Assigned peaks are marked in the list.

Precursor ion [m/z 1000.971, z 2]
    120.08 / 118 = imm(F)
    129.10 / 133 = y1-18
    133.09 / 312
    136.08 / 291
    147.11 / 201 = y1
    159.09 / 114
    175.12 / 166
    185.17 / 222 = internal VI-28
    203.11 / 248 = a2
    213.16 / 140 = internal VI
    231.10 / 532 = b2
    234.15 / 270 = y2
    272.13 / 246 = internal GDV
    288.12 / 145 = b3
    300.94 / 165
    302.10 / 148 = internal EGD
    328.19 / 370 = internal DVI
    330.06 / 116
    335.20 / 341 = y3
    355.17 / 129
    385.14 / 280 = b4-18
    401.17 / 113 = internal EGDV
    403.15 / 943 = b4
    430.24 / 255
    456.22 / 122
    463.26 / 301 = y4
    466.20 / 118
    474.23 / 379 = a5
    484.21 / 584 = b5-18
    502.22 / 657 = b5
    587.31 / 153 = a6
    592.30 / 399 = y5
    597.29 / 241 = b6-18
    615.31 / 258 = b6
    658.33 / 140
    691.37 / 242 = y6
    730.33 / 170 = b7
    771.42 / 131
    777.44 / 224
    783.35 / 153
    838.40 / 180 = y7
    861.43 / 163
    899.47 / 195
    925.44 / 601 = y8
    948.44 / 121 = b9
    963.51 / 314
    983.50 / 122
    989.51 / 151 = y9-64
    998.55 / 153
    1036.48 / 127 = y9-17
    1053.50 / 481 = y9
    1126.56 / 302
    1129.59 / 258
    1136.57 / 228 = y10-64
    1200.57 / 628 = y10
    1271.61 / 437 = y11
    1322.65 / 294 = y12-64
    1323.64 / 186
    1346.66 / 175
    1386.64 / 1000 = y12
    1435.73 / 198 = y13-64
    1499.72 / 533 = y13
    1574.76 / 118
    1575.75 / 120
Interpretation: TEGDVIDAFQSM[Oxidation]VEQTSK
ID confidence: 99%
Modified residues: oxidation on M12
Formula: C83H133N21O34S
Theoretical neutral mass: 1999.9045 Da
Bond coverage: 16 of 17
Protein match: UDP-N-acetylmuramate--L-alanine ligase (murC, A0A1D2KZZ0)
Position in protein: 181-198
Taxon: Brochothrix thermosphacta
Observed mass: 1999.927 Da
Order not shown by the fragments: T1-E2

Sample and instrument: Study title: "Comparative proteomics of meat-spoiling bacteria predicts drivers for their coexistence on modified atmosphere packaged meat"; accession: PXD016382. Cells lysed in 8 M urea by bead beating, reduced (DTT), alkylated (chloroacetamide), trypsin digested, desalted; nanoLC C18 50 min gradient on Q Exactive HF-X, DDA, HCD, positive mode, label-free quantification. Recorded for this sample: material: bacterial cells; medium: meat simulation medium; time: exponential growth phase. Cleavage enzyme: trypsin. Measured on Q Exactive HF-X (HCD).